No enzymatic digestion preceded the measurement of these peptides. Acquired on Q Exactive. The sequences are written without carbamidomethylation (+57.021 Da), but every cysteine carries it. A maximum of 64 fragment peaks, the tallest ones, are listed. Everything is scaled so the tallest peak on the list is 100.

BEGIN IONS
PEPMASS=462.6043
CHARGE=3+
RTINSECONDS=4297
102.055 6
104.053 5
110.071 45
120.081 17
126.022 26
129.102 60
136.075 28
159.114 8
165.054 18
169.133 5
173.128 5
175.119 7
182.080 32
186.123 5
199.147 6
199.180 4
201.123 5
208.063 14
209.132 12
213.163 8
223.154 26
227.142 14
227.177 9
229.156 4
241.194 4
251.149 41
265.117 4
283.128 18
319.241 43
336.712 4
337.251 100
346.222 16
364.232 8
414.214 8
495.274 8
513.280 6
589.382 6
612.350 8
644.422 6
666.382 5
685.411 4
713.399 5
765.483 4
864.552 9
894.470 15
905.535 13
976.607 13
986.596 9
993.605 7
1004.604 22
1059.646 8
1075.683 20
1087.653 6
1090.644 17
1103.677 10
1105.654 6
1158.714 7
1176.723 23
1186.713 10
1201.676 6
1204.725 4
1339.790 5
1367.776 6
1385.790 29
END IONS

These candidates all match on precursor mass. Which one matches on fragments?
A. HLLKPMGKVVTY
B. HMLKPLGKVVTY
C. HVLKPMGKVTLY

A, peptide HLLKPMGKVVTY. Count of matched b and y ions: 11 for A, 7 for B and 3 for C.

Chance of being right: 99%
Fragment matches:
m/z 110.071: imm(H)
m/z 251.149: b(2)+
m/z 182.080: y(1)+
m/z 1385.790: precursor+
m/z 136.075: imm(Y)
m/z 223.154: a(2)+
m/z 1176.723: a(11)+
m/z 1004.604: b(9)+
m/z 1075.683: a(10)+
m/z 283.128: y(2)+
m/z 346.222: b(3)-H2O+
m/z 894.470: y(8)+
m/z 905.535: b(8)+
m/z 976.607: a(9)+
m/z 1186.713: b(11)-H2O+
m/z 1103.677: b(10)+
m/z 986.596: b(9)-H2O+
m/z 414.214: internal-KPMG
m/z 364.232: b(3)+
m/z 612.350: internal-PMGKVV
m/z 589.382: b(5)+
m/z 513.280: internal-PMGKV
m/z 666.382: y(6)+
m/z 104.053: imm(M)
m/z 1204.725: b(11)+
m/z 265.117: y(2)-H2O+